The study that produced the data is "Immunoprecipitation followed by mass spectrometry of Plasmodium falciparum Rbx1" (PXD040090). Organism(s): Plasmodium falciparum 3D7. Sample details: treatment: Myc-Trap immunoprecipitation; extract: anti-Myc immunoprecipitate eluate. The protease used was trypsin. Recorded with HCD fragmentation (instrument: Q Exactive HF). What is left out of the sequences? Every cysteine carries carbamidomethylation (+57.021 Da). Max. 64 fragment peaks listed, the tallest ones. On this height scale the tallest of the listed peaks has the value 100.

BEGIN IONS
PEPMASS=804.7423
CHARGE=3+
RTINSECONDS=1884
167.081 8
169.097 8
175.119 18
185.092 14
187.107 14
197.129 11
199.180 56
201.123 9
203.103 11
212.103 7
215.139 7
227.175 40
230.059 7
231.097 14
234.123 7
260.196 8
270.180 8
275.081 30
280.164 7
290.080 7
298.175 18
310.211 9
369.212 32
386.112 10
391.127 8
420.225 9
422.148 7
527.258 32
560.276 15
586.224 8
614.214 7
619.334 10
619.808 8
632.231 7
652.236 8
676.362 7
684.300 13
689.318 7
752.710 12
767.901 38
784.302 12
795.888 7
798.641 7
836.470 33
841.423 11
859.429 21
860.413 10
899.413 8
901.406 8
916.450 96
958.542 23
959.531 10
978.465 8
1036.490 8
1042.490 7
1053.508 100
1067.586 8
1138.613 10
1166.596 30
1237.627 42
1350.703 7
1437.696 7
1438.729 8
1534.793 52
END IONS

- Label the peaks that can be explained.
  175.119 -> y1 +R | 560.276 -> y4 +QQE | 689.318 -> y5 +E | 859.429 -> y7 +GL | 916.450 -> y8 +G | 1053.508 -> y9 +H | 527.258 -> y9^2 | 1166.596 -> y10 +I | 1237.627 -> y11 +A | 1350.703 -> y12 +I | 1534.793 -> y14 +PS | 767.901 -> y14^2 | 841.423 -> y15^2 +F | 978.465 -> y17^2 +CN | 227.175 -> b2 +LL | 899.413 -> y8-NH3 | 1036.490 -> y9-NH3 | 310.211 -> b3-H2O | 860.413 -> b7-H2O | 199.180 -> a2 | 167.081 -> PS-H2O internal | 185.092 -> PS internal | 197.129 -> LT-H2O internal | 201.123 -> SI internal | 203.103 -> TE-CO internal | 215.139 -> LT internal | 231.097 -> TE internal | 275.081 -> CN internal | 280.164 -> PSI-H2O internal | 290.080 -> EC internal | 298.175 -> PSI internal | 369.212 -> PSIA internal | 391.127 -> TEC internal | 422.148 -> CNF internal

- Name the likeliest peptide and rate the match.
  1. LLTECNFPSIAIHGGLEQQER 90%

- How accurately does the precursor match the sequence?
  Theoretical m/z = 804.7374, thus error = +6.1 ppm.